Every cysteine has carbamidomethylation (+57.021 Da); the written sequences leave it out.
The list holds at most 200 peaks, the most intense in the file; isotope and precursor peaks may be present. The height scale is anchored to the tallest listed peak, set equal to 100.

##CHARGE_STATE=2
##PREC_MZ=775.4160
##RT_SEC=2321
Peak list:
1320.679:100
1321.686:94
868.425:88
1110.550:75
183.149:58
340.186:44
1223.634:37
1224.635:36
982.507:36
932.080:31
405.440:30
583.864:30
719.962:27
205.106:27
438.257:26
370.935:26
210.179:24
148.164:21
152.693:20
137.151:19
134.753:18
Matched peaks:
  340.186 internal PLE
  868.425 y7
  1110.550 y9
  1223.634 y10
  1224.635 y10 isotope
  1320.679 y11
  1321.686 y11 isotope
Top candidate: KTPLELSFMQVEK [0.90]
Modified residues: none | Theoretical neutral mass: 1548.8222 Da | Bonds covered: 4 of 12 | Protein: Transcription termination/antitermination protein NusG (nusG, A5FIK1) | Location: 170-182 | Neutral mass: 1548.817 Da

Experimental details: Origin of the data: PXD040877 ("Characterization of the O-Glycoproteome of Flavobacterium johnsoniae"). Taxonomy: Flavobacterium johnsoniae UW101. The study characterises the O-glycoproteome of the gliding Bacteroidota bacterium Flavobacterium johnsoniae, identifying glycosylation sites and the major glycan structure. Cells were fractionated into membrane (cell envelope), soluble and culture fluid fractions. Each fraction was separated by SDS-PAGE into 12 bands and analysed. Conditions of this sample: strain: UW101; extract: SDS-PAGE gel bands, trypsin digest. Peptides were generated by digestion with trypsin. Spectrometer: Orbitrap Fusion Lumos.